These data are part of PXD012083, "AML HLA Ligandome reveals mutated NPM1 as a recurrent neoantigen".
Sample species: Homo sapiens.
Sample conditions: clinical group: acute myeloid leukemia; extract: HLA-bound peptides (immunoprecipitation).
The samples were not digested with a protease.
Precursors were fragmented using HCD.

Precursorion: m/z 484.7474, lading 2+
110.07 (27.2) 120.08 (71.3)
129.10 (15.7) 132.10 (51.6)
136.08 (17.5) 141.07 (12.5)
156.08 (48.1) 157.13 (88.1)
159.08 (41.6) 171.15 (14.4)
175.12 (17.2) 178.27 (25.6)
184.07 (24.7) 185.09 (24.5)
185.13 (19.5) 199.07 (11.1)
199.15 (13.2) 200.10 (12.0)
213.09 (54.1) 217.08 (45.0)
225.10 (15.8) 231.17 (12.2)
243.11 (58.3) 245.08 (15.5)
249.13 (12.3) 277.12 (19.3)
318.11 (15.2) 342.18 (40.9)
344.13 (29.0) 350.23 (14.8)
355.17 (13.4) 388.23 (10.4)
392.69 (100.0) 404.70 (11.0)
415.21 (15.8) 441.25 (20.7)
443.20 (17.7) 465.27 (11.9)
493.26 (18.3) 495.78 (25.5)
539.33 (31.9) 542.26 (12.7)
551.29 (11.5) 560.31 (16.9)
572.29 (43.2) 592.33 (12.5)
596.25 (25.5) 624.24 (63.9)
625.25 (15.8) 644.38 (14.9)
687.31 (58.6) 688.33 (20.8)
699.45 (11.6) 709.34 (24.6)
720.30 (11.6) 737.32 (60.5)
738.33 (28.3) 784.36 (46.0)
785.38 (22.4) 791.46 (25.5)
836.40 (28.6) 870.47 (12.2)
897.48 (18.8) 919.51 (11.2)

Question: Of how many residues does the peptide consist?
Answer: The peptide has 9 residues.

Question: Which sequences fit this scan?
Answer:
1) ALPDMVVSH	0.99

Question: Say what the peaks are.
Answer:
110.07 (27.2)[immonium H] 120.08 (71.3)[?]
129.10 (15.7)[?] 132.10 (51.6)[?]
136.08 (17.5)[?] 141.07 (12.5)[?]
156.08 (48.1)[y1] 157.13 (88.1)[a2]
159.08 (41.6)[?] 171.15 (14.4)[?]
175.12 (17.2)[?] 178.27 (25.6)[?]
184.07 (24.7)[?] 185.09 (24.5)[?]
185.13 (19.5)[b2] 199.07 (11.1)[?]
199.15 (13.2)[?] 200.10 (12.0)[?]
213.09 (54.1)[?] 217.08 (45.0)[?]
225.10 (15.8)[y2-H2O] 231.17 (12.2)[?]
243.11 (58.3)[y2] 245.08 (15.5)[?]
249.13 (12.3)[?] 277.12 (19.3)[?]
318.11 (15.2)[?] 342.18 (40.9)[y3]
344.13 (29.0)[PDM internal] 350.23 (14.8)[?]
355.17 (13.4)[?] 388.23 (10.4)[?]
392.69 (100.0)[y7 2+] 404.70 (11.0)[?]
415.21 (15.8)[?] 441.25 (20.7)[y4]
443.20 (17.7)[PDMV internal] 465.27 (11.9)[?]
493.26 (18.3)[?] 495.78 (25.5)[?]
539.33 (31.9)[?] 542.26 (12.7)[PDMVV internal]
551.29 (11.5)[?] 560.31 (16.9)[?]
572.29 (43.2)[y5] 592.33 (12.5)[?]
596.25 (25.5)[?] 624.24 (63.9)[?]
625.25 (15.8)[?] 644.38 (14.9)[?]
687.31 (58.6)[y6] 688.33 (20.8)[?]
699.45 (11.6)[?] 709.34 (24.6)[?]
720.30 (11.6)[?] 737.32 (60.5)[?]
738.33 (28.3)[?] 784.36 (46.0)[y7]
785.38 (22.4)[?] 791.46 (25.5)[?]
836.40 (28.6)[?] 870.47 (12.2)[?]
897.48 (18.8)[?] 919.51 (11.2)[?]
Likely also present: DAFEAQFQKNVR [z=3] - y1 175.12, y3 388.23, y5 644.38, y6 791.46, y7 919.51